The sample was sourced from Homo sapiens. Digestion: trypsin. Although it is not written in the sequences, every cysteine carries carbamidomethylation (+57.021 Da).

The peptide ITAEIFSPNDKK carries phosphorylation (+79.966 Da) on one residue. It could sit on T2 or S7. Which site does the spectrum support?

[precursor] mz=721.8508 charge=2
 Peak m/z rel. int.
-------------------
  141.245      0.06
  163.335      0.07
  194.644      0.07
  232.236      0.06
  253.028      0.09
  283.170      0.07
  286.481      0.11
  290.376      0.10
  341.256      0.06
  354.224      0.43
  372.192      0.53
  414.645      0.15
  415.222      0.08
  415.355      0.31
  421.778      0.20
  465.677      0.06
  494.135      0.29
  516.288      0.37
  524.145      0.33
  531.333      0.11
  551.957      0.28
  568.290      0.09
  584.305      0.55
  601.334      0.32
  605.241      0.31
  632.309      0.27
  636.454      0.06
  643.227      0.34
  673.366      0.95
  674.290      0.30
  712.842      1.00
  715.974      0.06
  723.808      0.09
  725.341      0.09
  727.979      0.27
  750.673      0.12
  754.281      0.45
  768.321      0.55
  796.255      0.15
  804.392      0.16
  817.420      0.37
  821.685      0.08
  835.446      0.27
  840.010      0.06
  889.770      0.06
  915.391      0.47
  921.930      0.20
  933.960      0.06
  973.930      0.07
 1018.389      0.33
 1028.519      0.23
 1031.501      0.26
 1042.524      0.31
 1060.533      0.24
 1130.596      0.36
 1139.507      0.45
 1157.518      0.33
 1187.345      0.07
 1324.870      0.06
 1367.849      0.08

Assigned site S7: ITAEIFS[Phospho]PNDKK. y(6) at 768.321, y(7) at 915.391 and y(9) at 1157.518 can be explained by S7 but not by T2.

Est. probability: 99%
Identified fragments:
ion	m/z
b(4)	415.222
y(5)-NH3	584.305
y(5)	601.334
precursor-H2O++	712.842
y(6)	768.321
y(7)-H3PO4	817.420
y(7)	915.391
y(10)-H3PO4	1130.596
y(9)-H2O	1139.507
y(9)	1157.518